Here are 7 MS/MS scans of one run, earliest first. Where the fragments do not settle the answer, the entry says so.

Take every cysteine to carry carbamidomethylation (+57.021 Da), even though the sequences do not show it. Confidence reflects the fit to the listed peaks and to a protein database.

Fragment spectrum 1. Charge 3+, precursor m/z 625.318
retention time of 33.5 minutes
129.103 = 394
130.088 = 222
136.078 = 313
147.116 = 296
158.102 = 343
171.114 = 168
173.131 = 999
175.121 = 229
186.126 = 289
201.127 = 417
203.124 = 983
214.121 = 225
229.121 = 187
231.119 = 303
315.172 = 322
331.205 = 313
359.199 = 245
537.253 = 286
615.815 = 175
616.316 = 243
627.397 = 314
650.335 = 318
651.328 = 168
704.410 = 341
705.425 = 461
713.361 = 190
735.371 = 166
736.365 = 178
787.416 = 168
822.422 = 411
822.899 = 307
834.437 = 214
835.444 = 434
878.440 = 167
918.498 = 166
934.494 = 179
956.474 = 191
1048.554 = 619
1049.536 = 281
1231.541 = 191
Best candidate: MVAFNNQIDHEVTVEK [uncertain]
Fragment ions:
956.474,y8
713.361,y12++
231.119,b2
129.103,y1-H2O
130.088,y1-NH3
203.124,a2

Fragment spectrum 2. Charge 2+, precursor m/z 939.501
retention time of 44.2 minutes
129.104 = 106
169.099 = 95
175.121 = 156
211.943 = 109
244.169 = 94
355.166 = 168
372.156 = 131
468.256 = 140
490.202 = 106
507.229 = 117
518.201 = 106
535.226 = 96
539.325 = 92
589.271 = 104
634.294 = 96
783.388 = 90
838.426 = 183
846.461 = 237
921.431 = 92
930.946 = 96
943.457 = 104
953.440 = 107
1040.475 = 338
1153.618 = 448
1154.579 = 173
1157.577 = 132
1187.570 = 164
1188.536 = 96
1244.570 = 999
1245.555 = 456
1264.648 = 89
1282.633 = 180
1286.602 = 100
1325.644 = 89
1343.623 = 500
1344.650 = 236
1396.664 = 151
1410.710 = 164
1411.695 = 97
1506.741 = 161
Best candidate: ADPAIKEPLPVEDVCPK [probable]
Modifications: only the fixed ones; Taxon: Homo sapiens
Fragment ions:
244.169,y2
943.457,y8
1282.633,y11
1410.710,y12
846.461,y15++
355.166,b4
468.256,b9++
1264.648,y11-H2O

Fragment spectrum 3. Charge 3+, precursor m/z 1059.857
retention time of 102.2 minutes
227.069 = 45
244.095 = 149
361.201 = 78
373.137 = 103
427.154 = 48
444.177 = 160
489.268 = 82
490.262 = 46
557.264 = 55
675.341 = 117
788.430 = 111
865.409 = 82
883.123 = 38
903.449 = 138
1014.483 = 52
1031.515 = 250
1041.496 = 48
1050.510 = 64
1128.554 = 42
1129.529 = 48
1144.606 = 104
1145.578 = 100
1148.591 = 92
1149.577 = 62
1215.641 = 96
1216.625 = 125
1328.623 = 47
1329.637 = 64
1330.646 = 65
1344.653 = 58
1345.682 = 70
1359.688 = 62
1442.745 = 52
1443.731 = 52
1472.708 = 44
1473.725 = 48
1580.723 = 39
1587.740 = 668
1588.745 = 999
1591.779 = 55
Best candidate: FINYVKNCFRM[+15.9949]TDQEAIQDLWQWR [probable]
Modifications: oxidation on M11; Taxon: Homo sapiens
Fragment ions:
361.201,y2
489.268,y3
675.341,y4
788.430,y5
903.449,y6
1031.515,y7
1144.606,y8
1215.641,y9
1344.653,y10
1472.708,y11
1587.740,y12
1014.483,y7-NH3
1129.529,b18-NH3++
373.137,internal DQE
444.177,internal DQEA
1588.745,y12 M+1

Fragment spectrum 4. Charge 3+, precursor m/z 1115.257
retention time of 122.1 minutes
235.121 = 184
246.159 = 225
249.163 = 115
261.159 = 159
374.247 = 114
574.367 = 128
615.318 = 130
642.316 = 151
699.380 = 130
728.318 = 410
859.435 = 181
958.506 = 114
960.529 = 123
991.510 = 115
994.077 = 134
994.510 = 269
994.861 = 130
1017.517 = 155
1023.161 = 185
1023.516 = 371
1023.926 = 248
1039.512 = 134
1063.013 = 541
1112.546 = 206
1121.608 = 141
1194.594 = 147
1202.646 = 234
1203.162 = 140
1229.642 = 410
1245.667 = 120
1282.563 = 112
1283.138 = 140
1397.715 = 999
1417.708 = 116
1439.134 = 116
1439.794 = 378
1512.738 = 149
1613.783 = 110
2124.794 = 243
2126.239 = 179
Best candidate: IYPHGLVLLDLQSYDGDAQGKEEIDSILNK [uncertain]
Fragment ions:
261.159,y2
374.247,y3
574.367,y5
1245.667,y11
249.163,a2

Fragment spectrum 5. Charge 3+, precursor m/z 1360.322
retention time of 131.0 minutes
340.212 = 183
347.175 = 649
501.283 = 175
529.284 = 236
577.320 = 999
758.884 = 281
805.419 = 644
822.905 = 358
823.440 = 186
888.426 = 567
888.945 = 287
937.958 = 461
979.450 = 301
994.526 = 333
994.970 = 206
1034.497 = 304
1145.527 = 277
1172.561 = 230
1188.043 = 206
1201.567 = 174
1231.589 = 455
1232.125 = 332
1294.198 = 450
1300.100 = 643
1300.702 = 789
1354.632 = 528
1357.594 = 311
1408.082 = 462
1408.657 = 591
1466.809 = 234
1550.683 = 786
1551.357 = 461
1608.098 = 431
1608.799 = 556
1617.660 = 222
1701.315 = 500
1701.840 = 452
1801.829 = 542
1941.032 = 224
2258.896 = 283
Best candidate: AQFMSLWDGLDTDHSCQVIVMGATNRPQDLDSAIMR [probable]
Modifications: only the fixed ones; Taxon: Homo sapiens
Fragment ions:
577.320,y5
805.419,y7
758.884,y13++
822.905,y15++
888.426,y16++
937.958,y17++
994.526,y18++
1231.589,y22++
1701.315,y30++
347.175,b3
979.450,b8
1354.632,precursor-NH3+++

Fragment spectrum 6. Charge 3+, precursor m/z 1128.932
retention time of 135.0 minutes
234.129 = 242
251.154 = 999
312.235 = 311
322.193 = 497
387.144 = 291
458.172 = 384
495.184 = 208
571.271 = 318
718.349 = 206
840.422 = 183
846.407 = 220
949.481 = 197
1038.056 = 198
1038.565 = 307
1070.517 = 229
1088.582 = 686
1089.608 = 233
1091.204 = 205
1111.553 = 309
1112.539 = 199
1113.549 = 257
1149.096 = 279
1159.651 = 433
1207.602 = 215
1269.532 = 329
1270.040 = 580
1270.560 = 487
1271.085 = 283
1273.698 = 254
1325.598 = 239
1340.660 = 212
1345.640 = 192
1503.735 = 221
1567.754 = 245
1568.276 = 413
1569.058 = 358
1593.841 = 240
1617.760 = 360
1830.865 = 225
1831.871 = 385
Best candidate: LHAFDQQLDLELRPDSSFLAPGFTLQNVGR [uncertain]
Fragment ions:
1088.582,y10
1593.841,y15
1038.056,y19++
251.154,b2
322.193,b3
1113.549,b19++
1149.096,b20++
846.407,y16-NH3++
1568.276,b28-H2O++
1038.565,y19++ M+1

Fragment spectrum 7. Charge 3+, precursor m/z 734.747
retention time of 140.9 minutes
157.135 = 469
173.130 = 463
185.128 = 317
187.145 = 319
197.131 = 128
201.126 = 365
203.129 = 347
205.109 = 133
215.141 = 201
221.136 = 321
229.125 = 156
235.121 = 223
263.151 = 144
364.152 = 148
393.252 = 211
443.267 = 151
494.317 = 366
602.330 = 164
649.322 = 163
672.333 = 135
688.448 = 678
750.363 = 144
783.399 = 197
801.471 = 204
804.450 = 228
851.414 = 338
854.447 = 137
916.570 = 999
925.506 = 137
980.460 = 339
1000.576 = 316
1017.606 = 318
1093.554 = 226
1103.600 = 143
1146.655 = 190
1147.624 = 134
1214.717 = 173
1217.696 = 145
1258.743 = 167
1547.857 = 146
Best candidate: ALEGTLSELAAETDLPVVFVK [probable]
Modifications: none; Taxon: Homo sapiens
Fragment ions:
393.252,y3
197.131,y3++
688.448,y6
916.570,y8
1017.606,y9
1146.655,y10
1217.696,y11
185.128,b2
1000.576,y9-NH3
783.399,b8-H2O
157.135,a2

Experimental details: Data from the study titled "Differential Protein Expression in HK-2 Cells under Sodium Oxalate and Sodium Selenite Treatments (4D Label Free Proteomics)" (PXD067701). The origin of the sample is Homo sapiens. Sample conditions: strain: HK-2; material: cells. Proteolytic enzyme: trypsin. Tandem mass spectra were obtained on Q Exactive by means of HCD fragmentation.